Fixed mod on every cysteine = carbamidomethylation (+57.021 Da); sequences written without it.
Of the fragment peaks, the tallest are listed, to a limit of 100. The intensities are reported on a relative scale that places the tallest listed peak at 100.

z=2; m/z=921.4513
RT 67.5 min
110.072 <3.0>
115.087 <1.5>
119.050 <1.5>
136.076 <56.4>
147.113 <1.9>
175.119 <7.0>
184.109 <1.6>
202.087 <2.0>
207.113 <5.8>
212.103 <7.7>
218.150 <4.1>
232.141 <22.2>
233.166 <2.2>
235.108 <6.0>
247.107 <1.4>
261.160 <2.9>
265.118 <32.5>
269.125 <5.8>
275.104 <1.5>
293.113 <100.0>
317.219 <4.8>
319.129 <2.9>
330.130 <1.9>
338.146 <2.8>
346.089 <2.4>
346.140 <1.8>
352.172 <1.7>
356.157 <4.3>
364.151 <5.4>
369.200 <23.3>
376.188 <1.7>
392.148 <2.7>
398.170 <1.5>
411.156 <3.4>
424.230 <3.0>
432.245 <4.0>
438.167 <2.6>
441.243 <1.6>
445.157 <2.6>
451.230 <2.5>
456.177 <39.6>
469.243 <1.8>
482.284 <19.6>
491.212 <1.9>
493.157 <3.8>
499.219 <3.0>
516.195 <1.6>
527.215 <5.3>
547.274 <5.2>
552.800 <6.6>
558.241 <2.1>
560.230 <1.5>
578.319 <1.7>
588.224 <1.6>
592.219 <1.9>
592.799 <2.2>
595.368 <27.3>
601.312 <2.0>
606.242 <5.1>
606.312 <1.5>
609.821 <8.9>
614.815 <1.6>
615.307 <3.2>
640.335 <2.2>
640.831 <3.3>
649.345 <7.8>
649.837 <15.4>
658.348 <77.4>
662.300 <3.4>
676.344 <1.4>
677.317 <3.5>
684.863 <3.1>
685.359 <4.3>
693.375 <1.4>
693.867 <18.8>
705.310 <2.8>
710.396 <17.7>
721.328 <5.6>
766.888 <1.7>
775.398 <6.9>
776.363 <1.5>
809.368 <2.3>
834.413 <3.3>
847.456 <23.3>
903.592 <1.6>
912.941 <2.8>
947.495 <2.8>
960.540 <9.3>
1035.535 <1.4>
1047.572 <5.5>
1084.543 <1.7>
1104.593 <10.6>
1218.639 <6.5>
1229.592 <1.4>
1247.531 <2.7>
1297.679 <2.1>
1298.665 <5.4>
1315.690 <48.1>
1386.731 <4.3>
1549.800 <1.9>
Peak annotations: 293.113 -> b2 | 658.348 -> y12++ | 136.076 -> immonium Y | 1315.690 -> y12 | 456.177 -> b3 | 265.118 -> a2 | 595.368 -> y5 | 847.456 -> y7 | 369.200 -> y3 | 232.141 -> y2 | 482.284 -> y4 | 693.867 -> y13++ | 710.396 -> y6 | 649.837 -> y12-NH3++ | 1104.593 -> y10 | 960.540 -> y8 | 609.821 -> y11++ | 649.345 -> y12-H2O++ | 212.103 -> int. PN | 175.119 -> y1 | 775.398 -> y14++ | 552.800 -> y10++ | 1218.639 -> y11 | 235.108 -> int. YA | 269.125 -> int. PNG | 207.113 -> int. YA-CO | 1047.572 -> y9 | 364.151 -> int. EYA | 1298.665 -> y12-NH3 | 527.215 -> b4 | 685.359 -> y13-NH3++ | 356.157 -> int. PNGS | 1386.731 -> y13 | 684.863 -> y13-H2O++ | 499.219 -> a4 | 110.072 -> immonium H | 912.941 -> prec-NH3++ | 1247.531 -> b11 | 438.167 -> b3-H2O | 558.241 -> b10-NH3++ | 1297.679 -> y12-H2O | 601.312 -> y11-NH3++ | 1549.800 -> y14 | 469.243 -> int. PNGSL | 346.140 -> int. EYA-H2O | 766.888 -> y14-NH3++ | 352.172 -> y3-NH3 | 184.109 -> int. PN-CO | 275.104 -> b2-H2O | 693.375 -> y6-NH3
Call: YEYAPNGSLHDILHGR
Match confidence: very strong, 99%
PTMs: none | Elemental formula: C82H120N24O25 | Theoretical neutral mass: 1840.8856 Da | Explained intensity: 84% | Bonds covered: 14 of 15 | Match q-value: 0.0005 | Protein's organism: Arabidopsis thaliana | Precursor neutral mass: 1840.888 Da

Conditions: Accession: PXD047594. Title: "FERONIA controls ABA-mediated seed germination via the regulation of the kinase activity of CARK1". Sample organism: Arabidopsis thaliana. The sample: material: immunoprecipitated protein; extract: immunoprecipitation, tryptic digest. Peptides were produced with trypsin as the protease. Measured on Q Exactive HF (HCD).